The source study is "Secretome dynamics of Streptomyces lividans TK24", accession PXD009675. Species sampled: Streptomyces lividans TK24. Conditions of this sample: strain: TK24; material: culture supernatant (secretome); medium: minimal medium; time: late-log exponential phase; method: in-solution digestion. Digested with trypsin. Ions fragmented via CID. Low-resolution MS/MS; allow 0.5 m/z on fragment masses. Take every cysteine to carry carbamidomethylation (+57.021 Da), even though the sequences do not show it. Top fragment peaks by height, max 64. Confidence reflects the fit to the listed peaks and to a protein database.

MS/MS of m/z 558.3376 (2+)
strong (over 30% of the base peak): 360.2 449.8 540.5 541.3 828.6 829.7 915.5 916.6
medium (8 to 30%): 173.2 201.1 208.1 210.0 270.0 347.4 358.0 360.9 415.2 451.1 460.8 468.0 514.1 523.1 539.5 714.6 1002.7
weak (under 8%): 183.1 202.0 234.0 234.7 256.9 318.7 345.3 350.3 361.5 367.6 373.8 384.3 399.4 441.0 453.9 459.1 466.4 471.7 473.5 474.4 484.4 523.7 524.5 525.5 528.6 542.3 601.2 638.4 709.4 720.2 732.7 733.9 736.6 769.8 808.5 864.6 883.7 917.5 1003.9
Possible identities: {"LSSPSLAILSK": 0.95}
PTMs: none
Molecular formula: C50H90N12O16
Matched intensity: 40%
Bond coverage: 4 of 10
Protein match: Solute-binding lipoprotein (SLIV_05285, A0ABM5QWE4)
Protein positions: 165-175
Protein's organism: Streptomyces lividans
Measured neutral mass: 1114.661 Da
Order not fixed by the main ion series: P4-I8, L9-K11
Peak labels:
347.4 y3 +LSK
828.6 y8
415.2 y8^2
915.5 y9 +S
1002.7 y10 +S
201.1 b2 +LS
714.6 y7-NH3
183.1 b2-H2O
270.0 b3-H2O
638.4 b7-H2O
864.6 b9-H2O
173.2 a2
829.7 y8 iso1
916.6 y9 iso1